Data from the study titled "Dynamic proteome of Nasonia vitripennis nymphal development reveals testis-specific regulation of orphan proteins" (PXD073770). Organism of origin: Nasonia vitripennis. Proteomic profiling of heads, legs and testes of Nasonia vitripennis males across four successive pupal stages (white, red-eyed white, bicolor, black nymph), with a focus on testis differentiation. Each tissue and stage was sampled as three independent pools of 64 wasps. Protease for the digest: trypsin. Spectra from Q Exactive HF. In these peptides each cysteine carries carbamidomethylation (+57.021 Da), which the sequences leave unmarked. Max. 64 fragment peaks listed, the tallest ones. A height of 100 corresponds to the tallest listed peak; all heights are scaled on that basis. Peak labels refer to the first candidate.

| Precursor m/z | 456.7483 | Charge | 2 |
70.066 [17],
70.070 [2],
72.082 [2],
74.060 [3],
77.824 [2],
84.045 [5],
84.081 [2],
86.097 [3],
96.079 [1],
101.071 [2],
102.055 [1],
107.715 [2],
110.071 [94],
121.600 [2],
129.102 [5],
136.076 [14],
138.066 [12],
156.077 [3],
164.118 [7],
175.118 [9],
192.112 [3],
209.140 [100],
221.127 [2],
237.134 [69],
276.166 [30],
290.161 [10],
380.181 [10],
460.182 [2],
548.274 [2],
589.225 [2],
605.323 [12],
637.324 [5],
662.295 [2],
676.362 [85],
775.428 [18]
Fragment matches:
72.082 → imm. V
74.060 → imm. T
84.045 → imm. E-H2O
86.097 → imm. L/I
102.055 → imm. E
110.071 → imm. H
175.118 → y_1
209.140 → a_2
237.134 → b_2
276.166 → y_2
290.161 → b_3-H2O
605.323 → y_5
637.324 → b_6
676.362 → y_6
775.428 → y_7
Peptide call: HVASLETR 99%
Elemental formula: C38H65N13O13
Monoisotopic mass: 911.4825 Da
Explained intensity: 83%
Species: Nasonia vitripennis
Measured neutral mass: 911.482 Da
Stretches of unproven order: S4-E6